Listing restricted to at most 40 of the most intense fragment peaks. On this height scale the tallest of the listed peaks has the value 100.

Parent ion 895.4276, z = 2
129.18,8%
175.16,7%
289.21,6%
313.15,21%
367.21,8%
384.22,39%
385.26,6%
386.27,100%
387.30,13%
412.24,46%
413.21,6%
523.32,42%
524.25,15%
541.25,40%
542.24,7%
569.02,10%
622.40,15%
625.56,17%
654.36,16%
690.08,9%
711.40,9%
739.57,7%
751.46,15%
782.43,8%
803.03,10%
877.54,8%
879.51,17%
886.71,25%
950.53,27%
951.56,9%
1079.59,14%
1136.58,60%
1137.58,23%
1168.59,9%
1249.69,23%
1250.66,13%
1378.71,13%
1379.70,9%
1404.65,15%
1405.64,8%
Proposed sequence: [-17.0265]-QSNVELGEAQEVHPGGR [confident, 99%]
PTMs: cyclisation to pyroglutamate on the N-terminus | Elemental formula: C74H116N24O28 | Share of listed intensity explained: 92% | Protein match: Protein Shroom3 (Shroom3, Q9QXN0) | Location: 674-690 | Residues the ladder does not order: Q1-N3
Fragment assignments: 175.16: y1; 289.21: y3; 313.15: b3; 384.22: a4; 386.27: y4; 387.30: y4 M+1; 412.24: b4; 413.21: b4 M+1; 523.32: y5; 541.25: b5; 542.24: b5 M+1; 569.02: y11++; 622.40: y6; 625.56: y12++; 654.36: b6; 690.08: y13++; 711.40: b7; 739.57: y14++; 751.46: y7; 879.51: y8; 886.71: precursor-H2O++; 950.53: y9; 951.56: y9 M+1; 1079.59: y10; 1136.58: y11; 1137.58: y11 M+1; 1168.59: b11; 1249.69: y12; 1250.66: y12 M+1; 1378.71: y13; 1379.70: y13 M+1; 1404.65: b13; 1405.64: b13 M+1

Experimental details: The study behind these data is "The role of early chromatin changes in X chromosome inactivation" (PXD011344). Sample origin: Mus musculus. Experimental condition: strain: TX1072 female embryonic stem cell line or derived clone; material: embryonic stem cell nuclear extract; extract: anti-FLAG immunoprecipitation, on-bead digest. The enzyme used for digestion was trypsin. Fragmentation was carried out by HCD, with Orbitrap Fusion as the instrument. Fragment m/z values are accurate only to about 0.5.